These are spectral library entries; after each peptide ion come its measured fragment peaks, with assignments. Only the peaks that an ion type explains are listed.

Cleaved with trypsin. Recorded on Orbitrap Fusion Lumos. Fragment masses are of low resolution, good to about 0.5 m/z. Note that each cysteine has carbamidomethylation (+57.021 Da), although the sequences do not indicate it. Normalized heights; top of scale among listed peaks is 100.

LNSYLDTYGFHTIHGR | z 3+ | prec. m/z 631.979
709.17 : 100% = y12++
834.19 : 97% = y14++
790.70 : 53% = y13++
890.97 : 47% = y15++
924.53 : 44% = y8
594.80 : 36% = y10++
652.38 : 35% = y11++
720.49 : 29% = y6
1303.69 : 29% = y11
1087.62 : 25% = y9
583.43 : 24% = y5
1188.65 : 18% = y10
544.41 : 18% = y9++
369.33 : 14% = y3
867.59 : 14% = y7
1416.77 : 12% = y12
626.42 : 12% = prec-H2O+++
463.01 : 11% = y8++
482.38 : 10% = y4
699.97 : 9% = y12-H2O++
585.98 : 9% = y10-H2O++
315.35 : 8% = b3
360.77 : 7% = y6++
232.33 : 7% = y2
461.37 : 6% = b4-NH3
907.48 : 5% = y8-NH3
Match confidence: 99%